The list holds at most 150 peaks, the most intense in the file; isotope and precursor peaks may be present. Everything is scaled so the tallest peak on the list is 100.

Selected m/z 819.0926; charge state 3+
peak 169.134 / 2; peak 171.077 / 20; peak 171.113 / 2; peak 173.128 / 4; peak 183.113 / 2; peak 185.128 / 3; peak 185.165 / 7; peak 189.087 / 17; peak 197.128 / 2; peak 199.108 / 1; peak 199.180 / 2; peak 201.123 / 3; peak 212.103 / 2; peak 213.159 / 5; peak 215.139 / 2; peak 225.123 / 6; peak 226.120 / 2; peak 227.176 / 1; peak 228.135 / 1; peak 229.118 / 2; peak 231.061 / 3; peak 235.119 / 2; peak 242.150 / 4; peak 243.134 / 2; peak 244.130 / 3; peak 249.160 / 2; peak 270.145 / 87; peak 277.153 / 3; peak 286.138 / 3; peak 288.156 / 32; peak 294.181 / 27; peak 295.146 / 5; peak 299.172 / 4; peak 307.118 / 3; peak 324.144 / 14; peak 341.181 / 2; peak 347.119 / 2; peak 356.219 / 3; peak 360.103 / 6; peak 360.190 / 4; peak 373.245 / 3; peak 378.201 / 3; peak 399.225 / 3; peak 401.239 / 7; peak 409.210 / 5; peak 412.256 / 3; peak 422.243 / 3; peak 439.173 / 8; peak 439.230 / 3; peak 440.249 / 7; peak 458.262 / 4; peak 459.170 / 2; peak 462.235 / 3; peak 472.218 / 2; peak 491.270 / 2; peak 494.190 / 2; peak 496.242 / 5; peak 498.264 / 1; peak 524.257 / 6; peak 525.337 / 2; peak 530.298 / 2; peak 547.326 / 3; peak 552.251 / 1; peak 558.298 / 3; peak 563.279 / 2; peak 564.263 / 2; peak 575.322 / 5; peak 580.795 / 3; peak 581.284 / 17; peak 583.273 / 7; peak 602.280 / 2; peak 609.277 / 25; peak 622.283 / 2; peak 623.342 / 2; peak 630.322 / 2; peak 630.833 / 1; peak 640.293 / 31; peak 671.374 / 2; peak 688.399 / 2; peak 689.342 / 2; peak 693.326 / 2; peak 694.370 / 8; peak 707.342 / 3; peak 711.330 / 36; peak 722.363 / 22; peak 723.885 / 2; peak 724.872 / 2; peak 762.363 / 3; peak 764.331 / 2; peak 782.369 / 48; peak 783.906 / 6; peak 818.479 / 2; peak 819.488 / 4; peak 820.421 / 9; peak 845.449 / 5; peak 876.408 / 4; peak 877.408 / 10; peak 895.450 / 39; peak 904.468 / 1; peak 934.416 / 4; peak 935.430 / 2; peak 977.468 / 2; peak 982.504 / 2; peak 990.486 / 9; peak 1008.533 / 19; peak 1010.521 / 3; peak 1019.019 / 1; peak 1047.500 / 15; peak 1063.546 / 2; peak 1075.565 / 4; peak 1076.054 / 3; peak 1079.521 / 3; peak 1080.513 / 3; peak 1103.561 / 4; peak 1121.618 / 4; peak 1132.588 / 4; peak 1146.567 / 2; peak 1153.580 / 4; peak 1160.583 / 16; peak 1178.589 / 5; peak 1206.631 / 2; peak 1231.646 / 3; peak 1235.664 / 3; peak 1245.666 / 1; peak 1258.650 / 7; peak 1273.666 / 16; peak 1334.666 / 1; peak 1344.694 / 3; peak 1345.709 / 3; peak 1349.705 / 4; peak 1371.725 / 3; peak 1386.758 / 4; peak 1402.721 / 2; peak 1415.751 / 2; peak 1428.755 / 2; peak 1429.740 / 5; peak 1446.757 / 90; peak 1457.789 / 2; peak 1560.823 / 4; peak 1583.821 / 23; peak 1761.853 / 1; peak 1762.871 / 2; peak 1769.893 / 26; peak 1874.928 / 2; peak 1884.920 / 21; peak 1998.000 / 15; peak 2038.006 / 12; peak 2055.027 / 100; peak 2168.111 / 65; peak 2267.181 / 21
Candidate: STVLGIDWHPNNLLLAAGSSDFK
Chance of being right: 99%
Mods: none
Elemental formula: C111H171N29O34
Matched intensity: 70%
Cleavages seen: 20 of 22
Taxon: Nematostella vectensis
Stretches of unproven order: S1-T2, F22-K23
Peak labels: b2-H2O 171.077; internal LG 171.113; internal TV-CO 173.128; internal TV-H2O 183.113; internal LA 185.128; internal VL-CO 185.165; b2 189.087; internal LL-CO 199.180; internal TV 201.123; internal PN 212.103; internal VL 213.159; internal LL 227.176; internal NL 228.135; internal ID 229.118; internal HP 235.119; b3-H2O 270.145; y2-NH3 277.153; internal GID 286.138; b3 288.156; y2 294.181; internal WH 324.144; internal GSSD 347.119; a4 373.245; internal LGID 399.225; b4 401.239; y3 409.210; internal DWH 439.173; internal PNNL 439.230; b5-H2O 440.249; b5 458.262; internal GIDW 472.218; y4 496.242; y5 583.273; y6-H2O 622.283; y6 640.293; y7-H2O 693.326; y7 711.330; y14++ 723.885; y8 782.369; y15-NH3++ 783.906; y9 895.450; y10 1008.533; y19-H2O++ 1019.019; y11 1121.618; b22-NH3++ 1146.567; y12 1235.664; y13 1349.705; y14-H2O 1428.755; y14 1446.757; b14 1560.823; y15 1583.821; y16 1769.893; y17 1884.920; y18 1998.000; y19-NH3 2038.006; y19 2055.027; y20 2168.111; y21 2267.181

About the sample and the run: In terms of species, the sample is from Nematostella vectensis. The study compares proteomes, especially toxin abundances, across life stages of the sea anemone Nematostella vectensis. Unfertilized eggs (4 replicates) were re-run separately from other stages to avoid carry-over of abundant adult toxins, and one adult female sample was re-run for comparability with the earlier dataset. The enzyme used for digestion was trypsin. The experiment used Q Exactive as its mass spectrometer. Charge deconvolution was applied to those fragments whose charge was readable.